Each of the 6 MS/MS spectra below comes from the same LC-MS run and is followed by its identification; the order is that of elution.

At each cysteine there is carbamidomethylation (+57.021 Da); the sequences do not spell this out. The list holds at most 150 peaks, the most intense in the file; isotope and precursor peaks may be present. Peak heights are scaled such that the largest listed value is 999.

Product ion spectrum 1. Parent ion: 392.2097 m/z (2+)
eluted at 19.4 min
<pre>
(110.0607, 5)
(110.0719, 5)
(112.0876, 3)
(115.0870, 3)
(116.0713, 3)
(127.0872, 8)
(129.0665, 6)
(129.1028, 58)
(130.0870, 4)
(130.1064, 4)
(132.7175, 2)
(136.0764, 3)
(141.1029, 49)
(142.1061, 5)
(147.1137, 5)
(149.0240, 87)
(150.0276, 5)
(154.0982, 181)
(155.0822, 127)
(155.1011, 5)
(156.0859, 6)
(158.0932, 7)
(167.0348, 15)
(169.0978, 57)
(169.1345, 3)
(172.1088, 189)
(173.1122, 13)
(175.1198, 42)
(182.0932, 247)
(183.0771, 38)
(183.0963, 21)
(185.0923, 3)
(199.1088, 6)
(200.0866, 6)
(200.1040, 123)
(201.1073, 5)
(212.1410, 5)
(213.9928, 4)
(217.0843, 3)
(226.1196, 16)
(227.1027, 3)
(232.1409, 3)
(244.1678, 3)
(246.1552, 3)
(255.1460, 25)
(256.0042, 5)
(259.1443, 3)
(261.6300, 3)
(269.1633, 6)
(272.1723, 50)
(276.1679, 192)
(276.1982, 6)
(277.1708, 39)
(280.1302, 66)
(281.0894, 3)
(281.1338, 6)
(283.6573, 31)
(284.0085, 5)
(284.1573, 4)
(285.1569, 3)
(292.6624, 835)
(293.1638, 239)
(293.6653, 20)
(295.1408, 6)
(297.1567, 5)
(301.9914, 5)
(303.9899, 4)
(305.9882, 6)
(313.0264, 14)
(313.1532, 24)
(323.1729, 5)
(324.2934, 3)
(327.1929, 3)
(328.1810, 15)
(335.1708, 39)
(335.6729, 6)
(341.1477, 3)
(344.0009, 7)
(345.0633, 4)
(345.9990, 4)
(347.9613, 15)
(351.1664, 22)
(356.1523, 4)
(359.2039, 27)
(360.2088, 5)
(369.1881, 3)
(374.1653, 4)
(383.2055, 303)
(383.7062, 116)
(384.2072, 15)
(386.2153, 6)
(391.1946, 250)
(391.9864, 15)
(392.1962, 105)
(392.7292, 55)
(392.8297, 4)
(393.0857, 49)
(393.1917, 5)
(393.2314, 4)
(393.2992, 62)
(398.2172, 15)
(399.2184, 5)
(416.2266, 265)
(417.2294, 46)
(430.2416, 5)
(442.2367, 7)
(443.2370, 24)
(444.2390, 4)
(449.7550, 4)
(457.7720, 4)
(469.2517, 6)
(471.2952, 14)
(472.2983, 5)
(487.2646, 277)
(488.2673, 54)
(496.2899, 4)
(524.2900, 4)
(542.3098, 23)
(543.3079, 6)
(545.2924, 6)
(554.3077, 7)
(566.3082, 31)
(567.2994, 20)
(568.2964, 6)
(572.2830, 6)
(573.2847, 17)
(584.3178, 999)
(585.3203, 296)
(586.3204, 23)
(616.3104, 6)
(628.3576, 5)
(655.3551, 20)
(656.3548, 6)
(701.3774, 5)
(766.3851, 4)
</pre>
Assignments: y6 (584.3178), y6(2+) (292.6624), parent-H2O(2+) (383.2055), y6 13C (585.3203), y5 (487.2646), y4 (416.2266), b2-H2O (182.0932), y6(2+) 13C (293.1638), a2 (172.1088), b2 (200.1040), parent-H2O(2+) 13C (383.7062), b3-NH3 (280.1302), internal AP (169.0978), y5 13C (488.2673), y2 (272.1723), internal AP-CO (141.1029), y4 13C (417.2294), y1 (175.1198), b2-NH3 (183.0771), y6-H2O(2+) (283.6573), y6-H2O (566.3082), y3 (359.2039), y2-NH3 (255.1460), internal PAGS (313.1532), y6 13C2 (586.3204), b4-NH3 (351.1664), b2-H2O 13C (183.0963), y7 (655.3551), y6(2+) 13C2 (293.6653), internal PAG (226.1196), y7(2+) (328.1810), parent-H2O(2+) 13C2 (384.2072), y4-H2O (398.2172), a2 13C (173.1122), y1-NH3 (158.0932), a3 (269.1633), internal AG (129.0665), y5-H2O (469.2517), b3-NH3 13C (281.1338), y7 13C (656.3548), b3 (297.1567), y4-H2O 13C (399.2184), y3 13C (360.2088), internal AP-CO 13C (142.1061), b2 13C (201.1073), y6-H2O(2+) 13C (284.1573), internal SP (185.0923), Imm-R-NH3 (112.0876)
Call: QAPAGSPR [high]
Theoretical neutral mass: 782.4035 Da
Precursor mass error: +1.7 ppm
From protein: Ribitol-5-phosphate xylosyltransferase 1 (RXYLT1, Q9Y2B1)
Location: 34-41
Measured neutral mass: 782.405 Da
Stretches of unproven order: none

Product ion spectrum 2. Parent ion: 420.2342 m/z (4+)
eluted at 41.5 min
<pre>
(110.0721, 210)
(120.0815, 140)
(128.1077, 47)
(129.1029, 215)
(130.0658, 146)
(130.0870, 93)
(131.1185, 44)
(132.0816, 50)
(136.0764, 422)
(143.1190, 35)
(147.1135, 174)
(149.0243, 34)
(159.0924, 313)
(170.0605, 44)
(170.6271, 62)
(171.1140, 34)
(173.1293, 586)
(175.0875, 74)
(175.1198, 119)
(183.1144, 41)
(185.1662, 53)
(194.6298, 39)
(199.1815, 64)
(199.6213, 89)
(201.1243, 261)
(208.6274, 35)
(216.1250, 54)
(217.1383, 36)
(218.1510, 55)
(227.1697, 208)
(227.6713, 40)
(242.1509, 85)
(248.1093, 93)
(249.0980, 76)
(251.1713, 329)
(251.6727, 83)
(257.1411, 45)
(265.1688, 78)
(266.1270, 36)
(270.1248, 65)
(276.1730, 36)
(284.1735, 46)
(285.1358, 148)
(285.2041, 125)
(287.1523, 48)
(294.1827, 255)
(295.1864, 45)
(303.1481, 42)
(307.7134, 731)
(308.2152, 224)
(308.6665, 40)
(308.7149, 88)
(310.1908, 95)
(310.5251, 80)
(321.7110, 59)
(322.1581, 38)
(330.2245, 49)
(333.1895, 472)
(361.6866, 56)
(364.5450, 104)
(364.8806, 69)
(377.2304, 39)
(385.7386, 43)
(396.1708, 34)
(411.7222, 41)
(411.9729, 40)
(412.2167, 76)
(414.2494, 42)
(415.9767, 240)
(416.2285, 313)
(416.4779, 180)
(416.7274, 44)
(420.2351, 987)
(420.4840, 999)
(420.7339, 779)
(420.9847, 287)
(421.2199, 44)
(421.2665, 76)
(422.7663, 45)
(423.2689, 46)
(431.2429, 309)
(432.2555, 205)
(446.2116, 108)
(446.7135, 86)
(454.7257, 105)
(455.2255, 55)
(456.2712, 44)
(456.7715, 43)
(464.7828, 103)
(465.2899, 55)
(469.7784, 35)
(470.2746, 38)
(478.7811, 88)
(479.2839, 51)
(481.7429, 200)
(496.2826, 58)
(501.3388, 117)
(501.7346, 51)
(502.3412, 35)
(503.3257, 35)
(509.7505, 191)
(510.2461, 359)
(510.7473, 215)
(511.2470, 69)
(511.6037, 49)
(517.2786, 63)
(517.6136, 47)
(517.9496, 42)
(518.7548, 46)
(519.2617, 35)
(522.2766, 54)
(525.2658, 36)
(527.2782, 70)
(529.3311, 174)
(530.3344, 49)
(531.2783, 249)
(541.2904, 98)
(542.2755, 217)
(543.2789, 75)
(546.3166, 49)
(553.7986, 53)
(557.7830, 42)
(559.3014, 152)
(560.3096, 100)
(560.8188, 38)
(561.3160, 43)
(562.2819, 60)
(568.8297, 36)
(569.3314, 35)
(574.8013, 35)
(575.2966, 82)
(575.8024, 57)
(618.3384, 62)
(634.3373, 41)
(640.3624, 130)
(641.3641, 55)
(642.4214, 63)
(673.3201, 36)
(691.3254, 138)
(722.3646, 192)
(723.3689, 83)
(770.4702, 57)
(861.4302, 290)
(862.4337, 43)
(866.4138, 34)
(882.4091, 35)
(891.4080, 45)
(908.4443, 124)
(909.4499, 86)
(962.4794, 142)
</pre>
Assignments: parent(4+) 13C (420.4840), parent(4+) (420.2351), parent(4+) 13C2 (420.7339), Imm-Y (136.0764), y7-NH3(2+) (510.2461), parent-NH3(4+) 13C (416.2285), Imm-W (159.0924), y3 (431.2429), parent(4+) 13C3 (420.9847), y2 (294.1827), parent-NH3(4+) (415.9767), y4-NH3 (542.2755), y1-H2O (129.1029), y7-NH3(2+) 13C (510.7473), Imm-H (110.0721), y5 (722.3646), parent-NH3(4+) 13C2 (416.4779), b4 (529.3311), y1 (147.1135), y4 (559.3014), Imm-F (120.0815), b2 (285.2041), y6 (908.4443), a4 (501.3388), y6-NH3(2+) (446.2116), y6(2+) (454.7257), y4 13C (560.3096), y4-H2O (541.2904), y1-NH3 (130.0870), b3-H2O(2+) (199.6213), b7(2+) (478.7811), y6 13C (909.4499), y6-NH3(2+) 13C (446.7135), y5 13C (723.3689), y8(2+) (575.2966), b4(2+) (265.1688), y4-NH3 13C (543.2789), y7-NH3(2+) 13C2 (511.2470), b5 (642.4214), b5(2+) (321.7110), y8(2+) 13C (575.8024), b6 (770.4702), y5(2+) (361.6866), y6(2+) 13C (455.2255), y3(2+) (216.1250), b7(2+) 13C (479.2839), b4 13C (530.3344), y7(2+) (518.7548), y2 13C (295.1864), parent-NH3(4+) 13C3 (416.7274), b6(2+) (385.7386), y4 13C2 (561.3160), b6-NH3(2+) (377.2304), y2-H2O (276.1730), a4 13C (502.3412), b3(2+) (208.6274), b7-H2O(2+) (469.7784)
Call: RKMLLQWYQHFK [high]
Theoretical neutral mass: 1676.8973 Da
Precursor mass error: +6.2 ppm
From protein: Ribitol-5-phosphate xylosyltransferase 1 (RXYLT1, Q9Y2B1)
Location: 411-422
Measured neutral mass: 1676.908 Da
Stretches of unproven order: R1-K2

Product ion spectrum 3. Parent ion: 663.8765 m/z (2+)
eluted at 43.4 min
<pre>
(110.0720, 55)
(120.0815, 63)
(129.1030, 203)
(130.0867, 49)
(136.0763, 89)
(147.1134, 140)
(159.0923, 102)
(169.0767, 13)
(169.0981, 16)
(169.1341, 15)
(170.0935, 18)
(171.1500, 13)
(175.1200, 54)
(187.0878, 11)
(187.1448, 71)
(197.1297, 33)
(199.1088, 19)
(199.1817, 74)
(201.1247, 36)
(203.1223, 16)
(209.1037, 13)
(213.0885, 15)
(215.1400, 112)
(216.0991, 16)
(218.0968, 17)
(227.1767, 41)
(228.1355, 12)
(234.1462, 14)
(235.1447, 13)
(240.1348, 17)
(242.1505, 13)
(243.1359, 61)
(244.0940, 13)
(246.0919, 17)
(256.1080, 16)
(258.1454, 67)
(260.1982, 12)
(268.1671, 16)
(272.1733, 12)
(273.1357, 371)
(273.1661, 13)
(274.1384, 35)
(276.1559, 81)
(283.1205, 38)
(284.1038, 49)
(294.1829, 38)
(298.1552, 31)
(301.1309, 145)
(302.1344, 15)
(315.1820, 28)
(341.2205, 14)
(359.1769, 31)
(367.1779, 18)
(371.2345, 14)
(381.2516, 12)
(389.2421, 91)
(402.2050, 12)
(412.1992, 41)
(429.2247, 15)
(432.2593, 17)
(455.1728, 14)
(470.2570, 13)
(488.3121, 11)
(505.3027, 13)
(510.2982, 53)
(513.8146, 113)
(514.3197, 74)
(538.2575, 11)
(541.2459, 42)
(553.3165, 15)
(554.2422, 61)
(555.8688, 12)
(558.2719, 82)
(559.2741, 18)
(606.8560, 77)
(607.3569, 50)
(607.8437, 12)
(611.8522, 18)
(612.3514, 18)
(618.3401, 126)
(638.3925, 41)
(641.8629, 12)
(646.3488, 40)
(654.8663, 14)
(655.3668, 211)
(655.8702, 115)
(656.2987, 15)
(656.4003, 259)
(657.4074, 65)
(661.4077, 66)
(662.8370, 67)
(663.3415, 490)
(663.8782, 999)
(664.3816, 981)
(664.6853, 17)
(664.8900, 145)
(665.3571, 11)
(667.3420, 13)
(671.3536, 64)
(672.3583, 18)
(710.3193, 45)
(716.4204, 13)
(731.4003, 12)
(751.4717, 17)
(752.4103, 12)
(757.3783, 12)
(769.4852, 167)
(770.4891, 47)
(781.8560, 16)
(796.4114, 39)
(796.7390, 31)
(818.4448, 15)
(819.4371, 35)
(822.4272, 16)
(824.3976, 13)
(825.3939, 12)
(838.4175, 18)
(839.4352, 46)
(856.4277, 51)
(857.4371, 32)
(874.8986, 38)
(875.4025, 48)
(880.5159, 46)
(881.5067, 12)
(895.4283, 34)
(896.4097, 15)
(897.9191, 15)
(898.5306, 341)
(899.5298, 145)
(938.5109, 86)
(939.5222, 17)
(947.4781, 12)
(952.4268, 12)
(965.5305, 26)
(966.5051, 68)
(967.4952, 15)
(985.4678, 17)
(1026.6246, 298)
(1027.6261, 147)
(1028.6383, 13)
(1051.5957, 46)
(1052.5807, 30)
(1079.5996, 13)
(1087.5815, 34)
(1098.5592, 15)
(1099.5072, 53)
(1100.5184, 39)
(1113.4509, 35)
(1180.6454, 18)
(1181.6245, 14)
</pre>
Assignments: parent(2+) (663.8782), parent(2+) 13C (664.3816), a2 (273.1357), y8 (898.5306), y9 (1026.6246), y6 (656.4003), parent-NH3(2+) (655.3668), y1-H2O (129.1030), y7 (769.4852), y9 13C (1027.6261), y8 13C (899.5298), b2 (301.1309), y1 (147.1134), parent-NH3(2+) 13C (655.8702), y9(2+) (513.8146), internal EL-CO (215.1400), Imm-W (159.0923), y3 (389.2421), b8 (938.5109), b4 (558.2719), y2 (276.1559), y10(2+) (606.8560), y9(2+) 13C (514.3197), y2-H2O (258.1454), y6 13C (657.4074), b5 (671.3536), internal EL (243.1359), internal PAVLE (510.2982), y10(2+) 13C (607.3569), y1-NH3 (130.0867), b2-NH3 (284.1038), y7 13C (770.4891), y8-H2O (880.5159), b9 (1051.5957), b7 (839.4352), b4-NH3 (541.2459), b3-NH3 (412.1992), y6-H2O (638.3925), b2-H2O (283.1205), a2 13C (274.1384), internal WK (315.1820), b10 (1180.6454), b4 13C (559.2741), b5 13C (672.3583), b8 13C (939.5222), y7-H2O (751.4717), b7-NH3 (822.4272), internal PAV (268.1671), internal PA (169.0981), b2 13C (302.1344), b3 (429.2247), y3-H2O (371.2345), parent-H2O(2+) (654.8663), y9-NH3(2+) (505.3027), y9 13C2 (1028.6383), internal LPAV (381.2516), y8-NH3 (881.5067), y4 (488.3121)
Call: NWKELPAVLEK [high]
Theoretical neutral mass: 1325.7343 Da
Precursor mass error: +3.1 ppm
From protein: Ribitol-5-phosphate xylosyltransferase 1 (RXYLT1, Q9Y2B1)
Location: 388-398
Measured neutral mass: 1325.738 Da
Stretches of unproven order: P6-A7

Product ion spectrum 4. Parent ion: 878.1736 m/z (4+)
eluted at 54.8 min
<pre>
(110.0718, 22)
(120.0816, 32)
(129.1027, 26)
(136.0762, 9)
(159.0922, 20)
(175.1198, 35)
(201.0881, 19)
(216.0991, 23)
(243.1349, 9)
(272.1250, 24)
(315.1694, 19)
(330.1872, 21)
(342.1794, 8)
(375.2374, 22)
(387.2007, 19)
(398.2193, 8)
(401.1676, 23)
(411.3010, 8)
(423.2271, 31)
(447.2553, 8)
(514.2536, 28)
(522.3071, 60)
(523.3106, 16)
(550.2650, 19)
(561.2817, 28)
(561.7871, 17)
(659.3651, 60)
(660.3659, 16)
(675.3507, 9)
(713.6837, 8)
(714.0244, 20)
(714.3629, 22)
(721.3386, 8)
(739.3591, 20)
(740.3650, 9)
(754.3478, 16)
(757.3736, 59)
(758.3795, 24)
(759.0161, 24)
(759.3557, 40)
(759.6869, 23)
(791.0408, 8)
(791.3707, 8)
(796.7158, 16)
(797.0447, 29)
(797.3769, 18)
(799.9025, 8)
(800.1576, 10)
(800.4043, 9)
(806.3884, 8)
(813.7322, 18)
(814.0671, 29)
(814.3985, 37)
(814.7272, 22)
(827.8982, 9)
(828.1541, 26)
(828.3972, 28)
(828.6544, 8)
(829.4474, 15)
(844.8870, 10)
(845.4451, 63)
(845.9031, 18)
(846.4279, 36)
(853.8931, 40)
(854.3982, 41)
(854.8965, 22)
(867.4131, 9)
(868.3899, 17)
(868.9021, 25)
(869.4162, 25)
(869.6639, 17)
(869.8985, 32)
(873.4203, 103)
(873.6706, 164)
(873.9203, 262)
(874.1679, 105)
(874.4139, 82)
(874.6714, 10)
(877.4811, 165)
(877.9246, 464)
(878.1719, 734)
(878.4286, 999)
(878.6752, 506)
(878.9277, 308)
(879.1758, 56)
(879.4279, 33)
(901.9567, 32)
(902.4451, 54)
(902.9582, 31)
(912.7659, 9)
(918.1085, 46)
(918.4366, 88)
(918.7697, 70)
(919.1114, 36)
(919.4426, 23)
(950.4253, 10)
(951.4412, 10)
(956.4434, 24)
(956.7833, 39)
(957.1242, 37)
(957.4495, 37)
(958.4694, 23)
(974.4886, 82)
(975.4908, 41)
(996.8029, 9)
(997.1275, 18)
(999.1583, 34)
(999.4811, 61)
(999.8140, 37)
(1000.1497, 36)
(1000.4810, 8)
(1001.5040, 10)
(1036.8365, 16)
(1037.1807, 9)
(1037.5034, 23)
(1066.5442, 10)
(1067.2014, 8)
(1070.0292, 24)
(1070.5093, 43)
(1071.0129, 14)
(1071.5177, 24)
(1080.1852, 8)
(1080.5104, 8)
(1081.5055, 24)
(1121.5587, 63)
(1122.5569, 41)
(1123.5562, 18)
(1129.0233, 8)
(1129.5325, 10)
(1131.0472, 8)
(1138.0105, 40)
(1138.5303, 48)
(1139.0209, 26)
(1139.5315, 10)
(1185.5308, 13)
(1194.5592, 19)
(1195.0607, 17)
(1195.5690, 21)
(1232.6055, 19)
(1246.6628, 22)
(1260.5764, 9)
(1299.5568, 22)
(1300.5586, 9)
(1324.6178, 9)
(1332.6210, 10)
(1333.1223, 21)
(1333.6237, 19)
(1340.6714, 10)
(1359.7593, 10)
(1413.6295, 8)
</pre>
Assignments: parent(4+) 13C2 (878.4286), parent(4+) 13C (878.1719), parent(4+) 13C3 (878.6752), parent(4+) (877.9246), parent-NH3(4+) 13C (873.9203), parent-NH3(4+) (873.6706), parent-NH3(4+) 13C2 (874.1679), parent-H2O(4+) (873.4203), y22(3+) 13C (918.4366), y7 (974.4886), parent-NH3(4+) 13C3 (874.4139), y22(3+) 13C2 (918.7697), y6 (845.4451), y8 (1121.5587), y4 (522.3071), y5 (659.3651), b7 (757.3736), y22(3+) (918.1085), b10 (1070.5093), b15(2+) 13C (854.3982), y8 13C (1122.5569), y7 13C (975.4908), b20(2+) (1138.0105), b20(3+) 13C (759.3557), b15(2+) (853.8931), y23(3+) 13C (956.7833), y23(3+) 13C2 (957.1242), y19(3+) 13C2 (814.3985), y22(3+) 13C3 (919.1114), y1 (175.1198), y24(3+) (999.1583), Imm-F (120.0816), y14(2+) (901.9567), y6(2+) (423.2271), b21(3+) 13C (797.0447), y19(3+) 13C (814.0671), y8(2+) (561.2817), b5 (514.2536), y27(4+) 13C (828.1541), b10 13C (1071.5177), b3 (272.1250), b20(3+) (759.0161), b7 13C (758.3795), y17(2+) (1070.0292), y23(3+) (956.4434), b4 (401.1676), b20(3+) 13C2 (759.6869), b15(2+) 13C2 (854.8965), y17(3+) 13C2 (714.3629), y19(3+) 13C3 (814.7272), y3 (375.2374), Imm-H (110.0718), y5(2+) (330.1872), b23(2+) 13C (1333.1223), b21(2+) 13C2 (1195.5690), Imm-W (159.0922), b7-H2O (739.3591), y17(3+) 13C (714.0244), b23(2+) 13C2 (1333.6237), b21(2+) (1194.5592), b2 (201.0881), y8 13C2 (1123.5562), y19(3+) (813.7322), b21(3+) 13C2 (797.3769), b21(2+) 13C (1195.0607), y8(2+) 13C (561.7871), b21(3+) (796.7158), y25(3+) (1036.8365), y4 13C (523.3106), y5 13C (660.3659), b13(2+) (754.3478), b15-H2O(2+) (844.8870), y16(2+) (1001.5040), b20-H2O(2+) 13C (1129.5325), b23(2+) (1332.6210), Imm-Y (136.0762), y27(4+) (827.8982), b7-H2O 13C (740.3650), internal EL (243.1349), y17(3+) (713.6837), b20-H2O(2+) (1129.0233)
Call: EAAELKDPTDHYHAQPLEDNLFEWHFTVR picked at isotope +1 [fairly high]
Theoretical neutral mass: 3507.6484 Da
From protein: Ubiquitin-conjugating enzyme E2 J1 (UBE2J1, Q9Y385)
Location: 18-46
Measured neutral mass: 3508.665 Da (M+1 peak)
Stretches of unproven order: E1-A2, P8-D10, H11-Y12, A14-Q15, P16-N20, T27-V28

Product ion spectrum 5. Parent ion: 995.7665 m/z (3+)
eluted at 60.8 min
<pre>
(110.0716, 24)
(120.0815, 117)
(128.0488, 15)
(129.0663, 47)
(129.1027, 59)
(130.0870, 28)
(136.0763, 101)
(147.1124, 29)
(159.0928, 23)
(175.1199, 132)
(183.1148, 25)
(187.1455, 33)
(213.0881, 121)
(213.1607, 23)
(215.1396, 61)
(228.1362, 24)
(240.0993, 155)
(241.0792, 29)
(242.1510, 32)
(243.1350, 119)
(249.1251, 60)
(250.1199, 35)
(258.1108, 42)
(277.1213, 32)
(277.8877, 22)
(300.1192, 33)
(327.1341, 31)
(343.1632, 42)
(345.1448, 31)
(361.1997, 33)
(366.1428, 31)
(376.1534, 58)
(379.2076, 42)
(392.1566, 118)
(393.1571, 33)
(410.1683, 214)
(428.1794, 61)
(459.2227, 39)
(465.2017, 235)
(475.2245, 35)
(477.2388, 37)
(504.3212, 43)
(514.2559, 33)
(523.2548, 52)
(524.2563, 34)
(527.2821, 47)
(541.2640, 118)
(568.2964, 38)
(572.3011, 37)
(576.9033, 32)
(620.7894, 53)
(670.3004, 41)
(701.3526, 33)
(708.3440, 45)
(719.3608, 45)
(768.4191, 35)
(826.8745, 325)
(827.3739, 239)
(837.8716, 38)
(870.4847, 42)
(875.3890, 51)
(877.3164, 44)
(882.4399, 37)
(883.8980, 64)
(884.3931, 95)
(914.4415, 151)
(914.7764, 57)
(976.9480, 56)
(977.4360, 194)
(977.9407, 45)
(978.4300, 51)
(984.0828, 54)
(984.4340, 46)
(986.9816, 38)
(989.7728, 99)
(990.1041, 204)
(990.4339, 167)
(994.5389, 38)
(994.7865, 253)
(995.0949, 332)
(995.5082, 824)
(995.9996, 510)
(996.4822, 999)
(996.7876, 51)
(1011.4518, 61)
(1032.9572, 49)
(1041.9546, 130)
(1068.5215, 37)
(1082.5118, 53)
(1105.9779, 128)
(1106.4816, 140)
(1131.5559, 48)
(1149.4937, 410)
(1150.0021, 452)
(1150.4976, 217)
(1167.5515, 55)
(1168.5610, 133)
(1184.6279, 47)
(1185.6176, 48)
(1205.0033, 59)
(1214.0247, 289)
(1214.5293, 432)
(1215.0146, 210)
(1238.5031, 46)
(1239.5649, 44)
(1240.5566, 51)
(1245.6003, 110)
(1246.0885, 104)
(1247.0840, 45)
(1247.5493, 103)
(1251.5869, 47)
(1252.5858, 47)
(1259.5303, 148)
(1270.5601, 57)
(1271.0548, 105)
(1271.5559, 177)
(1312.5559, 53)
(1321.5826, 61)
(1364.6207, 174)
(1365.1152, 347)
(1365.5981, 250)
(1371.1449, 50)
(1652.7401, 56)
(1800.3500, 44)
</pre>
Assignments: y18(2+) 13C (1150.0021), y19(2+) 13C (1214.5293), y18(2+) (1149.4937), y22(2+) 13C (1365.1152), y13(2+) (826.8745), y19(2+) (1214.0247), y13(2+) 13C (827.3739), y18(2+) 13C2 (1150.4976), parent-NH3(3+) (990.1041), y20(2+) 13C2 (1271.5559), y22(2+) (1364.6207), parent-NH3(3+) 13C (990.4339), b2-H2O (240.0993), y17(2+) 13C (1106.4816), y1 (175.1199), y17(2+) (1105.9779), b5-H2O (541.2640), y20(2+) 13C (1271.0548), parent-H2O(3+) (989.7728), y14(2+) 13C (884.3931), y14(2+) (883.8980), b4-H2O (428.1794), y19-H2O(2+) (1205.0033), y20(2+) (1270.5601), y15(2+) (976.9480), y13 (1652.7401), y10(2+) (620.7894), y21-NH3(2+) (1312.5559), y14-NH3(2+) (875.3890), y10 (1240.5566), y16-NH3(2+) (1032.9572), b2 (258.1108), b6-H2O (670.3004), y4 (568.2964), y8 (1068.5215), b3-H2O (327.1341), b3 (345.1448), b2-NH3 (241.0792), Imm-H (110.0716), Imm-W (159.0928)
Call: EQSTLESEEWNPWEGDEKNEQQHR [high]
Theoretical neutral mass: 2984.2809 Da
Precursor mass error: -1.1 ppm
From protein: Ribitol-5-phosphate xylosyltransferase 1 (RXYLT1, Q9Y2B1)
Location: 57-80
Measured neutral mass: 2984.278 Da
Stretches of unproven order: E1-Q2, P12-E14, G15-D16, E17-E20, Q21-H23

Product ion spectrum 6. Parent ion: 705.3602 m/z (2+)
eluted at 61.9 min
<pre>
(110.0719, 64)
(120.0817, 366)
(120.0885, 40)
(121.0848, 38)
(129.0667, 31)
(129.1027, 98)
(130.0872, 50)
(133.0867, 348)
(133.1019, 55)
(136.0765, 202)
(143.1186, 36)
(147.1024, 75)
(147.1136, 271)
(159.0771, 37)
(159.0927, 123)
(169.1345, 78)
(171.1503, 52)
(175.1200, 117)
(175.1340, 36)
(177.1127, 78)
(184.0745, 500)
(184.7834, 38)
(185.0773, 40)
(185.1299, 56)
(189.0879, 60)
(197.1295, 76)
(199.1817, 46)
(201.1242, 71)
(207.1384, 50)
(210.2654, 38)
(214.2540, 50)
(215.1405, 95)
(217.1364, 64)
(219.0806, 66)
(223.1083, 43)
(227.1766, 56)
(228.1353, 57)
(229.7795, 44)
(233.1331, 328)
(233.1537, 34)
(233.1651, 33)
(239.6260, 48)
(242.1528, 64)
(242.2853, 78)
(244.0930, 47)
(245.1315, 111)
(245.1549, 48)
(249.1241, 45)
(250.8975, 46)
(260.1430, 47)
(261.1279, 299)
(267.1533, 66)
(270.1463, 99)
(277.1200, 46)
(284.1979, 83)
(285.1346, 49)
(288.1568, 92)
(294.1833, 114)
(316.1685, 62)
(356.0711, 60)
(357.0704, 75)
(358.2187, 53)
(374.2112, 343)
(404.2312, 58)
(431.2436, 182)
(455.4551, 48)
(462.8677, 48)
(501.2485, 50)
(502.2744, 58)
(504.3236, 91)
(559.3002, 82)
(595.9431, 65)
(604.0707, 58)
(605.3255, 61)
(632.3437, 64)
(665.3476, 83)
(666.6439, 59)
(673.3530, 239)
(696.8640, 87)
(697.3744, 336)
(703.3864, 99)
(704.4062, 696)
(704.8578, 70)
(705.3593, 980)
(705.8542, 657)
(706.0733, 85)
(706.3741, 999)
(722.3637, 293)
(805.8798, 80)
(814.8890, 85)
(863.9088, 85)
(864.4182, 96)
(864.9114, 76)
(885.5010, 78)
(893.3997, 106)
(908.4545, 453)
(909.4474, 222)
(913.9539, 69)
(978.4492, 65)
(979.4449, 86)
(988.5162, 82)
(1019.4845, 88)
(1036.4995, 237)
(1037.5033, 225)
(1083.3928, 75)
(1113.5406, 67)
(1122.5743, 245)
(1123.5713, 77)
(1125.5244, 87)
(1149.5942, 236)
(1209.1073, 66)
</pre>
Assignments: parent(2+) (705.3593), y6 (908.4545), Imm-F (120.0817), b3 (374.2112), a2 (233.1331), b2 (261.1279), y5 (722.3637), y1 (147.1136), y7 (1036.4995), y8 (1149.5942), y7 13C (1037.5033), Imm-Y (136.0765), y3 (431.2436), Imm-W (159.0927), y2 (294.1833), y1-H2O (129.1027), y7-NH3 (1019.4845), y4 (559.3002), b2-CH4SO (197.1295), Imm-H (110.0719), b4 (502.2744), y1-NH3 (130.0872), Imm-F 13C (121.0848)
Call: M[Oxidation]LLQWYQHFK [high]
Theoretical neutral mass: 1408.6962 Da
Precursor mass error: +6.9 ppm
From protein: Ribitol-5-phosphate xylosyltransferase 1 (RXYLT1, Q9Y2B1)
Location: 413-422
Measured neutral mass: 1408.706 Da
Stretches of unproven order: M1-L2

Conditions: Source organism: Homo sapiens. Digestion of the proteins employed trypsin. Fragmentation used: HCD.